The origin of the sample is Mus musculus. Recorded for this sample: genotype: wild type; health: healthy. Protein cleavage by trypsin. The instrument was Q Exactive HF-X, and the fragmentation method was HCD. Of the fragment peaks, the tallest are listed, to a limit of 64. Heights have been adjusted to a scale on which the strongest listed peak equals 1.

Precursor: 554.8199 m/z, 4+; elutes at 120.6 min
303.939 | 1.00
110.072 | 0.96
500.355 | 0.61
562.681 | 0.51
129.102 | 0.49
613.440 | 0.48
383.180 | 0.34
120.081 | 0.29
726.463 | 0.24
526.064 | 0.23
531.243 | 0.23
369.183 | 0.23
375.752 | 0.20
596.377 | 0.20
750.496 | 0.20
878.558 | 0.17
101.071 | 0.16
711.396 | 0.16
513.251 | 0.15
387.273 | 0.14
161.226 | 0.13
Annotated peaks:
110.07,immonium H
500.36,y4
562.68,y14(3+)
613.44,y5
383.18,b7(2+)
120.08,immonium F
726.46,y12(2+)
526.06,y18(4+)
531.24,b5
375.75,y6(2+)
596.38,y10(2+)
750.50,y6
878.56,y7
101.07,immonium Q
513.25,b9(2+)
387.27,y3
ID: DSKAEPHFLSILQHLLLVR [highly likely, 90%]
Backbone bonds with an ion: 9 of 18
From protein: Protein diaphanous homolog 1 (Diaph1, O08808)
Residues: 394-412
Residues whose order the peaks leave open: S2-E5, P6-H7, F8-L9, S10-L12, L17-R19